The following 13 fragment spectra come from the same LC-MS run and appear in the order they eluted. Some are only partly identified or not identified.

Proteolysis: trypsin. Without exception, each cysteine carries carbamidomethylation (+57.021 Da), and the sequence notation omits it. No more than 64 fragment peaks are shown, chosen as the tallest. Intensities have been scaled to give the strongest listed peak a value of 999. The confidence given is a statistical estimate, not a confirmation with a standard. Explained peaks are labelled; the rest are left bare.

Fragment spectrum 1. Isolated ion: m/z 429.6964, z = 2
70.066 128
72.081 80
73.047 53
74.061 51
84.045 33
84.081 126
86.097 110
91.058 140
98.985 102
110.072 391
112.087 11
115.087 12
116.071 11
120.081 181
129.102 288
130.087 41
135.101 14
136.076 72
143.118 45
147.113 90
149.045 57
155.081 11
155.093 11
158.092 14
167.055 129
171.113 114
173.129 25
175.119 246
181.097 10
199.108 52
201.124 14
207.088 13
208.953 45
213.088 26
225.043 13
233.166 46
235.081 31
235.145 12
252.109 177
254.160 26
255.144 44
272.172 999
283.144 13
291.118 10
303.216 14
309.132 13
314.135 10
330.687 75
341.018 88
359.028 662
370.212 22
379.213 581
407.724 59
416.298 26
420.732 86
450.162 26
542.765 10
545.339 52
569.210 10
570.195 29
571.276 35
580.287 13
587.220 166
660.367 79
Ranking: no confident match

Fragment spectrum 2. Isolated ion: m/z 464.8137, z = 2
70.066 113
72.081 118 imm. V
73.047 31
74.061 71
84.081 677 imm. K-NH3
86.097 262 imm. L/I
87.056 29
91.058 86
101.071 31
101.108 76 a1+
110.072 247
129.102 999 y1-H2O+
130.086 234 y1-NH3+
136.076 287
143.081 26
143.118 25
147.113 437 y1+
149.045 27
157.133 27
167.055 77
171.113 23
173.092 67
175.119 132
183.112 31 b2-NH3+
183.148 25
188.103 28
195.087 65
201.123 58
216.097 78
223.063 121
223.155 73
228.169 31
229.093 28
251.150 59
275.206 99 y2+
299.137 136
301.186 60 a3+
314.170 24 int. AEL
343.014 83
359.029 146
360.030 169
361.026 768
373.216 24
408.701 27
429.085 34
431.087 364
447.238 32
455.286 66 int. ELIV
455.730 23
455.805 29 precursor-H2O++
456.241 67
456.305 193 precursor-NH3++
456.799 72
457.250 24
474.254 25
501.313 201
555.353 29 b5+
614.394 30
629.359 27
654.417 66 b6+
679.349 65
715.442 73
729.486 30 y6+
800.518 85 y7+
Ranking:
#1 KAELIVKK (prob. 0.70)

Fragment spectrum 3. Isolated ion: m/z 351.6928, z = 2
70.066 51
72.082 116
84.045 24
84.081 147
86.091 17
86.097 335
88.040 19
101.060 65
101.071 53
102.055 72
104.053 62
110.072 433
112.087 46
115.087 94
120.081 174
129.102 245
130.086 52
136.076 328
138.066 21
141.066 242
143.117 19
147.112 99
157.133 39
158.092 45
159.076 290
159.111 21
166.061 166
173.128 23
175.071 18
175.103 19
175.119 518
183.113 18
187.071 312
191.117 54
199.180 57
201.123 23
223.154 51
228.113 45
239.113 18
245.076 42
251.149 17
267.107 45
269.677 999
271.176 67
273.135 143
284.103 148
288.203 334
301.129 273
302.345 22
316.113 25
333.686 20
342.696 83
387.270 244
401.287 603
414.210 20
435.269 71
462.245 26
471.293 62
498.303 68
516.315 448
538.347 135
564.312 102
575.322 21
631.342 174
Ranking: unassigned

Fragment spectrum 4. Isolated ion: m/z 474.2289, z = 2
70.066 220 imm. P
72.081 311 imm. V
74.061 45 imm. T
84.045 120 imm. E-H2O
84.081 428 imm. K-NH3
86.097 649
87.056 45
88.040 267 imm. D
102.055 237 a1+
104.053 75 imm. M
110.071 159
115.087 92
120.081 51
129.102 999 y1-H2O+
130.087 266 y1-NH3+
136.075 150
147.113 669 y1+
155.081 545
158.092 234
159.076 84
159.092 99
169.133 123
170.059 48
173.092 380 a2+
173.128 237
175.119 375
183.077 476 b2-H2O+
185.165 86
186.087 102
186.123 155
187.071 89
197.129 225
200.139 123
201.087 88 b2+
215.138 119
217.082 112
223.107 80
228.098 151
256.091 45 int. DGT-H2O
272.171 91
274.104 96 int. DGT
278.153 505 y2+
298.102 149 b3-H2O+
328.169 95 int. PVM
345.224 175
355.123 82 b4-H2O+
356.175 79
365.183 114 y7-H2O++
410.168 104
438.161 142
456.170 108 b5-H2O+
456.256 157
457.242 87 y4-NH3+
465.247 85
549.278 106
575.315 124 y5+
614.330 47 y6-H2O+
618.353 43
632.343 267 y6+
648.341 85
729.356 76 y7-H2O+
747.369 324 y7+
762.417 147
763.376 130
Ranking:
#1 EADGTPVMK (prob. 0.90)

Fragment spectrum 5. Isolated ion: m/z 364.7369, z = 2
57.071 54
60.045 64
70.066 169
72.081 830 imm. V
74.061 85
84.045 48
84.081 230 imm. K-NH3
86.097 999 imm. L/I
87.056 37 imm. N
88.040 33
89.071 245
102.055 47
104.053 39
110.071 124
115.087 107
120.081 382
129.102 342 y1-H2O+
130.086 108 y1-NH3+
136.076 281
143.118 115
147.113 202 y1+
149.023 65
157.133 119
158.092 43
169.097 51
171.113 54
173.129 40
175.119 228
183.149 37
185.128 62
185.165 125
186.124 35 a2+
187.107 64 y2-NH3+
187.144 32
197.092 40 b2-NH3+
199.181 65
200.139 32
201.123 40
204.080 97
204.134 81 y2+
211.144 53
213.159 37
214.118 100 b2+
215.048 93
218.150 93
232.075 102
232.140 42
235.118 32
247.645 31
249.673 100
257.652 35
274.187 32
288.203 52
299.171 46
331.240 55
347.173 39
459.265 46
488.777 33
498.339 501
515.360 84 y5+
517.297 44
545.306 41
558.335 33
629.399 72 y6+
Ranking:
#1 VNVVIGK (prob. 0.60)

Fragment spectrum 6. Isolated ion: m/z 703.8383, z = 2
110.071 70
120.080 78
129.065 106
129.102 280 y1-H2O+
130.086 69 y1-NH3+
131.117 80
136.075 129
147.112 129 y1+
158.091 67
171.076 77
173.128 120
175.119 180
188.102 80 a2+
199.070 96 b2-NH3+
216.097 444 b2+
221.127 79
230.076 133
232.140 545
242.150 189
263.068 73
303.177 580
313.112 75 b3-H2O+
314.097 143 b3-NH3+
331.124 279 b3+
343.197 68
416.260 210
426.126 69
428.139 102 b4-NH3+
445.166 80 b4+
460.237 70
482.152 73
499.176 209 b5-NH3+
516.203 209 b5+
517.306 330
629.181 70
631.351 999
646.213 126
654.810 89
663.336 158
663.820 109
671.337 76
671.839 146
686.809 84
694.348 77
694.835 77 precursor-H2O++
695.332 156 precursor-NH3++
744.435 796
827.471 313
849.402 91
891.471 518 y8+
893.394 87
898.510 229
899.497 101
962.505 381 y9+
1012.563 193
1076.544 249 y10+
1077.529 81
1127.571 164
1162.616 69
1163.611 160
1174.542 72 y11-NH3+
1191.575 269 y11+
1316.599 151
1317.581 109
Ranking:
#1 TNDNADADTKITK (prob. 0.75)

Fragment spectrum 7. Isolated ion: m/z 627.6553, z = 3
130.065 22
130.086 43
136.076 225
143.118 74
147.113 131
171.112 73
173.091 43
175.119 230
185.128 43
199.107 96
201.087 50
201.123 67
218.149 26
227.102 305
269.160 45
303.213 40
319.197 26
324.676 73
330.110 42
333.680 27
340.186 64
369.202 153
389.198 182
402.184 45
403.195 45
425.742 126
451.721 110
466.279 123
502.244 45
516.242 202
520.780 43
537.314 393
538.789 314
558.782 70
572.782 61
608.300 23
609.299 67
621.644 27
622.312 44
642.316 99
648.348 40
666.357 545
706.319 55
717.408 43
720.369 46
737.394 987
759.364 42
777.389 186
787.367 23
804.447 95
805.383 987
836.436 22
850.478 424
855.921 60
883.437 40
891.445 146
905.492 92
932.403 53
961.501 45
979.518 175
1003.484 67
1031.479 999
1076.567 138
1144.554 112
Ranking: unknown

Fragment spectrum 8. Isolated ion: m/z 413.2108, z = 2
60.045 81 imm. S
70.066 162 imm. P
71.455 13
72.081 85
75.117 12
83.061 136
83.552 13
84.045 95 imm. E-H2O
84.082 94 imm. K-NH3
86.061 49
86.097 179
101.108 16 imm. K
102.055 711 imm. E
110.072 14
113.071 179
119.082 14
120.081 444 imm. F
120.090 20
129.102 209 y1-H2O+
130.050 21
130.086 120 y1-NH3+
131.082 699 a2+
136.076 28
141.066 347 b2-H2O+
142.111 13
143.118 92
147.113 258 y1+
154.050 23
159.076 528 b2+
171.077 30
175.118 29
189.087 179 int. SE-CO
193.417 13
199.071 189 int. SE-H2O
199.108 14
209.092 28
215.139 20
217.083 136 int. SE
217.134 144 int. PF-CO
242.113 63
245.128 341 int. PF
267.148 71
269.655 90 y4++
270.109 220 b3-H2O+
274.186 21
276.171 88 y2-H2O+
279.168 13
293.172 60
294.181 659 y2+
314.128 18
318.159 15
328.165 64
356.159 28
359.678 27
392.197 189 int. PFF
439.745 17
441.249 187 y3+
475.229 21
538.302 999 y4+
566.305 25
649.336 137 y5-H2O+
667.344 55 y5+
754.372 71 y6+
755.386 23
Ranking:
#1 ASEPFFK (prob. 0.95)

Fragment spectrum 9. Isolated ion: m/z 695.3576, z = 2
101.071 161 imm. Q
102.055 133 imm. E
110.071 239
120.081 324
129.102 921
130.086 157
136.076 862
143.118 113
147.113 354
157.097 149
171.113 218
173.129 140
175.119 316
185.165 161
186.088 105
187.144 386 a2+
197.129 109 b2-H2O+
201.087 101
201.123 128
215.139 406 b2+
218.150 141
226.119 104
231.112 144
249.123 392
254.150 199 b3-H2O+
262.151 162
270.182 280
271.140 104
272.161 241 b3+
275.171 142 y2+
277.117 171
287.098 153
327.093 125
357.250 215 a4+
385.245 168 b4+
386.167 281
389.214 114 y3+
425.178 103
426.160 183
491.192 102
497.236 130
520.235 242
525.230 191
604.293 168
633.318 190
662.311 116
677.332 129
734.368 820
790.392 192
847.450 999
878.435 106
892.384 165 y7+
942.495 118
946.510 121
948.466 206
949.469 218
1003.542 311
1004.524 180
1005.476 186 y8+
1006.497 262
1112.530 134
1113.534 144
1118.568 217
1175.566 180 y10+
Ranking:
#1 ITGLIEDCVNKQ (prob. 0.85)

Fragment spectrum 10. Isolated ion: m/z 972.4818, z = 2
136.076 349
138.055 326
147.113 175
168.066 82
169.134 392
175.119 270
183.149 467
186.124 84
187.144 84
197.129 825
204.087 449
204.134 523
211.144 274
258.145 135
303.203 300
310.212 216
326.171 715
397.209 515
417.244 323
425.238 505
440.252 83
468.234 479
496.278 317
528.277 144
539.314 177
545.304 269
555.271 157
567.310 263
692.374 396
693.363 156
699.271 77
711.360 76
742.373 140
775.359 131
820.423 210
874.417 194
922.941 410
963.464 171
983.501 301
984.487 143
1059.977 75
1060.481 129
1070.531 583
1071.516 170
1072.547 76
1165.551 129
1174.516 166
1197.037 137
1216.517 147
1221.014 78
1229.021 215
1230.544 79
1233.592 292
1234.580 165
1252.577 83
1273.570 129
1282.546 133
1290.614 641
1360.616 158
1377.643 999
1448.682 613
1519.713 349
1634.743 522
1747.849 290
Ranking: no confident match

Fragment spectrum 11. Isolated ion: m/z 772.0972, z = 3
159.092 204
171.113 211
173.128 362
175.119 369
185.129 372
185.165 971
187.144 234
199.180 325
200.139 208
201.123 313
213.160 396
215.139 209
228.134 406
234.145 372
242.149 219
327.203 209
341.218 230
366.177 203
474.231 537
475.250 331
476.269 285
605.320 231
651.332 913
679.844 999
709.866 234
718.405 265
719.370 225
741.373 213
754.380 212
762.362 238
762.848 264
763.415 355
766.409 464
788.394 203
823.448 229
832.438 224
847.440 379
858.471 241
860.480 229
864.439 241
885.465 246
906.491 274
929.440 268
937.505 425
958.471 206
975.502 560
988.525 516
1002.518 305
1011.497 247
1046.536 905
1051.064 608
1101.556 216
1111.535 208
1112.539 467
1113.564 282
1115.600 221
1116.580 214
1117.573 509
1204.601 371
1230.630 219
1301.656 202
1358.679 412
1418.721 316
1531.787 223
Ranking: no reliable match

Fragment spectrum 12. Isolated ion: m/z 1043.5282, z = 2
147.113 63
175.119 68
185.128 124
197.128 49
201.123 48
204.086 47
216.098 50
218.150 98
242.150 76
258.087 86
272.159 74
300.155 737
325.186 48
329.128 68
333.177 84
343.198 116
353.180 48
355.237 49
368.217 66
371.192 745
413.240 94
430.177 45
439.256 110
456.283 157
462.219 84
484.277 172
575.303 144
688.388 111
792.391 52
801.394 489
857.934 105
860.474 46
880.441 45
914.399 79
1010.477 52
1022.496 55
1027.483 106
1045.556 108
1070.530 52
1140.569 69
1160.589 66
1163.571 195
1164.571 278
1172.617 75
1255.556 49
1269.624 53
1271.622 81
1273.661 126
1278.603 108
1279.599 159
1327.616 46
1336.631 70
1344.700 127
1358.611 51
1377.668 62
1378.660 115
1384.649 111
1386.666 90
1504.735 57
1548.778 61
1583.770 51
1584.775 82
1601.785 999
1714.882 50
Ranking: none found

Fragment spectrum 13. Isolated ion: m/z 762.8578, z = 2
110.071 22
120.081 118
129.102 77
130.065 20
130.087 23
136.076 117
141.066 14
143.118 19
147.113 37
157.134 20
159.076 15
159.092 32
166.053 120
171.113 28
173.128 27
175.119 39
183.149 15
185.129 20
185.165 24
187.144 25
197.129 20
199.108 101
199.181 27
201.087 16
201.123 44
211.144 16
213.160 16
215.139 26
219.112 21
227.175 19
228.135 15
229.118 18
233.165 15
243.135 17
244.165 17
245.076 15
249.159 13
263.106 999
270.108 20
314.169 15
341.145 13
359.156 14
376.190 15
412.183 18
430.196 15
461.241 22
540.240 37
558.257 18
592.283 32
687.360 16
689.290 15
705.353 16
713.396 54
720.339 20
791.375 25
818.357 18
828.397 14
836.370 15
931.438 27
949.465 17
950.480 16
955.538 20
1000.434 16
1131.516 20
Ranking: no reliable match